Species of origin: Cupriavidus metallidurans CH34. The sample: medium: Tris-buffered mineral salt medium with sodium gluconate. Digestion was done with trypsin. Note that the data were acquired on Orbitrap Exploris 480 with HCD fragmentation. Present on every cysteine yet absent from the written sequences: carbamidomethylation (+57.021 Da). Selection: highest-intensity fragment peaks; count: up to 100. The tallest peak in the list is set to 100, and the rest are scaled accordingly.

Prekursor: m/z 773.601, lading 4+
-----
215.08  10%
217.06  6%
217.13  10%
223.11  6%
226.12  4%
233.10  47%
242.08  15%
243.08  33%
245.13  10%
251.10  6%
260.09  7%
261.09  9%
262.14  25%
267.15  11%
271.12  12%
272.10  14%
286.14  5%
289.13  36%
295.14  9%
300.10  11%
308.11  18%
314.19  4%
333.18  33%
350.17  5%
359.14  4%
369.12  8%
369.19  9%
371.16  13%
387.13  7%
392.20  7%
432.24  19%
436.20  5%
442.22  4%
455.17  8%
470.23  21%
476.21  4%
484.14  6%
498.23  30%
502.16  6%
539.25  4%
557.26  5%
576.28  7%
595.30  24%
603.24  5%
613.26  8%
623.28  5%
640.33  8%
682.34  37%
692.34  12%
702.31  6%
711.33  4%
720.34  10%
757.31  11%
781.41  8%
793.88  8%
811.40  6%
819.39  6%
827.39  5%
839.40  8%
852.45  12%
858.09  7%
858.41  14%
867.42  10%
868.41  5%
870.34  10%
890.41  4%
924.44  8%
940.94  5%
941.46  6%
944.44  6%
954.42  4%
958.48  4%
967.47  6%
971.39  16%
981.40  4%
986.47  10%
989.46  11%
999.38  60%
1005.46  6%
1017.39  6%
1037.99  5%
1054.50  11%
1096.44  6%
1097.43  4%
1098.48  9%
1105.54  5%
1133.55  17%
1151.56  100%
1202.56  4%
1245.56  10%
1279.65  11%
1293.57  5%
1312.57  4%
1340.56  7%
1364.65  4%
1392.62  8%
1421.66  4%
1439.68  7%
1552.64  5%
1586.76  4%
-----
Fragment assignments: 262.14 y2 | 333.18 y3 | 432.24 y4 | 682.34 y6 | 781.41 y7 | 852.45 y8 | 967.47 y9 | 1054.50 y10 | 1151.56 y11 | 576.28 y11 2+ | 1279.65 y12 | 640.33 y12 2+ | 1439.68 y13 | 720.34 y13 2+ | 1586.76 y14 | 793.88 y14 2+ | 867.42 y15 2+ | 940.94 y16 2+ | 989.46 y17 2+ | 1037.99 y18 2+ | 692.34 y18 3+ | 858.09 y22 3+ | 944.44 y25 3+ | 261.09 b2 | 1017.39 b9 | 1133.55 y11-H2O | 1421.66 y13-H2O | 711.33 y13-H2O 2+ | 858.41 y15-H2O 2+ | 243.08 b2-H2O | 300.10 b3-H2O | 387.13 b4-H2O | 502.16 b5-H2O | 870.34 b8-H2O | 999.38 b9-H2O | 1096.44 b10-H2O | 1097.43 b10-NH3 | 1340.56 b12-H2O | 233.10 a2 | 217.13 internal PF-CO | 223.11 internal SY-CO | 242.08 internal GSD-H2O | 245.13 internal PF | 251.10 internal SY | 260.09 internal GSD | 267.15 internal FF-CO | 289.13 internal CK | 295.14 internal FF | 308.11 internal FC | 350.17 internal VSY | 369.19 internal PDR | 371.16 internal PSDA | 392.20 internal PFF | 436.20 internal FCK | 455.17 internal FFC | 498.23 internal PDRE | 557.26 internal PSDAVS | 827.39 internal PFFFCK
Candidate peptides:
  EMGSDPDREPPFFFCKPSDAVSYVADK - very strong, 99%
Modifications: only the fixed ones; Chemical formula: C137H199N33O45S2; Calculated monoisotopic mass: 3090.3739 Da; Explained intensity: 73%; Bonds covered: 18 of 26; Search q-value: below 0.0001; Protein match: Probable 2-keto-4-pentenoate hydratase / 2-oxohepta-3-ene-1,7-dioic acid hydratase (Catechol pathway) oxidoreductase protein (Rmet_0279, Q1LRR1); Species: Cupriavidus metallidurans; Precursor neutral mass: 3090.375 Da